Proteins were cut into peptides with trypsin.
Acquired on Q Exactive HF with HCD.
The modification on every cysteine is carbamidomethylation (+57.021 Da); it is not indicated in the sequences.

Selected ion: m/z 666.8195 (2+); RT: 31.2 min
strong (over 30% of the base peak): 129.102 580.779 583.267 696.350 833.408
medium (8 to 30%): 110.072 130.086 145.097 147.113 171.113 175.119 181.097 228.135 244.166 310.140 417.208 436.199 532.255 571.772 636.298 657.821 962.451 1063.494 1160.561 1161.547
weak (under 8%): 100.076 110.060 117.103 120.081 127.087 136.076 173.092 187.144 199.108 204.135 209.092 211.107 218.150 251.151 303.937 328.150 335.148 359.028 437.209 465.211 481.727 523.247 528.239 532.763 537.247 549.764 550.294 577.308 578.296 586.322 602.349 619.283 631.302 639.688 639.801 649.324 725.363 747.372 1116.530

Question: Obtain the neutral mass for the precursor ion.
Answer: Using (m/z − 1.00728) × 2, the mass is 1331.624 Da.

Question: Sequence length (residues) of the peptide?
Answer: Residue count: 11.

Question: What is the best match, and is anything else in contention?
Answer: ATPTEHLFTCR
ID confidence: 0.99

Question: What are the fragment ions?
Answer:
* 110.072 = immonium H
* 120.081 = immonium F
* 145.097 = a2
* 171.113 = internal-TP-28
* 173.092 = b2
* 175.119 = y1
* 181.097 = internal-TP-18
* 199.108 = internal-TP
* 251.151 = internal-HL
* 310.140 = internal-PTE-18
* 328.150 = internal-PTE
* 335.148 = y2
* 417.208 = y6^2+
* 436.199 = y3
* 465.211 = internal-PTEH
* 481.727 = y7^2+
* 523.247 = y8-18^2+
* 532.255 = y8^2+
* 571.772 = y9-18^2+
* 578.296 = internal-PTEHL
* 580.779 = y9^2+
* 583.267 = y4
* 619.283 = b6-18
* 631.302 = y10^2+
* 657.821 = precursor-18^2+
* 696.350 = y5
* 725.363 = internal-PTEHLF
* 833.408 = y6
* 962.451 = y7
* 1063.494 = y8
* 1160.561 = y9

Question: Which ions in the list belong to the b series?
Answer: b2.